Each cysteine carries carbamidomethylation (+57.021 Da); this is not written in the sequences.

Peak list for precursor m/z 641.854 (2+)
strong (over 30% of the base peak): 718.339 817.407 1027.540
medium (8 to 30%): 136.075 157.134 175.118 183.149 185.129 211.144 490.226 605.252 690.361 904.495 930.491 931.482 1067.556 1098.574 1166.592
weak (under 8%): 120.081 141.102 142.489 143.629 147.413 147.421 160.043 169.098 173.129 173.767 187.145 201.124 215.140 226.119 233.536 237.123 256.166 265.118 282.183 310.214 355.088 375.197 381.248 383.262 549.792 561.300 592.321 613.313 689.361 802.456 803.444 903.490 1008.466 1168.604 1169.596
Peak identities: 141.102 = int. AP-CO, 157.134 = a2, 169.098 = int. AP, 175.118 = y1, 183.149 = int. PL-CO, 185.129 = b2, 211.144 = int. PL, 256.166 = b3, 282.183 = int. APL, 310.214 = int. PLV, 375.197 = y3, 381.248 = int. APLV, 490.226 = y4, 549.792 = y10^2, 605.252 = y5, 718.339 = y6, 817.407 = y7, 930.491 = y8, 1027.540 = y9, 1098.574 = y10, 1169.596 = y11
Peptide: LAAPLVLDDAER - 99%
Chemical formula: C56H95N15O19
Calculated monoisotopic mass: 1281.6929 Da
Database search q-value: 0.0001

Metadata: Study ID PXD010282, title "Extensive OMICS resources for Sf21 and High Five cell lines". The study covers Spodoptera frugiperda and Trichoplusia ni. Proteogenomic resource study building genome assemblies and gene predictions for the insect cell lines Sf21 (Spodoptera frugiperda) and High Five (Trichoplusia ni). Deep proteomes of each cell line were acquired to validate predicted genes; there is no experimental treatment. Sample details: strain: High Five; material: cells; extract: tryptic peptides, high pH reversed-phase prefractionated; method: MaxQuant Andromeda peak list, HCD FTMS. Cleavage enzyme: trypsin. Fragment peaks have been charge-reduced to 1+ wherever their charge could be determined.